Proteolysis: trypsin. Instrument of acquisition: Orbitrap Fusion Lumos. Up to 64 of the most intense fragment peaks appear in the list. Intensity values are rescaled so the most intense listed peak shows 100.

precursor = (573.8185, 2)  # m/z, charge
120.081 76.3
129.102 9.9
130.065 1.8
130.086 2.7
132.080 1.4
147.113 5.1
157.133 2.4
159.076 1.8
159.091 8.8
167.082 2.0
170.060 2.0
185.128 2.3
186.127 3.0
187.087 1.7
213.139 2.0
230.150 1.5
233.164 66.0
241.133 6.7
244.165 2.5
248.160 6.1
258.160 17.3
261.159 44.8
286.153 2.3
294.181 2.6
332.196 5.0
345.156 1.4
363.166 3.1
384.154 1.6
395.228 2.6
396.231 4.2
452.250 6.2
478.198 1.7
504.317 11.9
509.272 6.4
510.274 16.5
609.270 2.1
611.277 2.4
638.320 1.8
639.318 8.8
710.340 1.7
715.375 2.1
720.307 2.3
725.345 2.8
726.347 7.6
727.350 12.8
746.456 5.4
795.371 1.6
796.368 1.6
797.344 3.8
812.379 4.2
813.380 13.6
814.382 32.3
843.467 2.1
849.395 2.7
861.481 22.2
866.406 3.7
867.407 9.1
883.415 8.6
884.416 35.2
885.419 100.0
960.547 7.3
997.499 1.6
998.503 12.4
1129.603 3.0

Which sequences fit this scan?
{"WVDGGKPLFK": "high"}

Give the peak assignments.
| m/z | ion |
|---|---|
| 120.081 | imm F |
| 129.102 | y1-H2O |
| 130.086 | y1-NH3 |
| 147.113 | y1 |
| 159.091 | imm W |
| 258.160 | a2 |
| 286.153 | b2 |
| 294.181 | y2 |
| 504.317 | y4 |
| 746.456 | y7 |
| 843.467 | y8-H2O |
| 861.481 | y8 |
| 960.547 | y9 |

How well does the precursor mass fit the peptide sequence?
Theoretical m/z 573.8189; mass error -0.8 ppm.

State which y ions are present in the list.
y1, y2, y4, y7, y8 and y9.

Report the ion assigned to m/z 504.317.
Ion: y4. m/z: 504.317. Corresponds to the last 4 residues (PLFK), charge 1+.

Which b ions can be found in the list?
b2.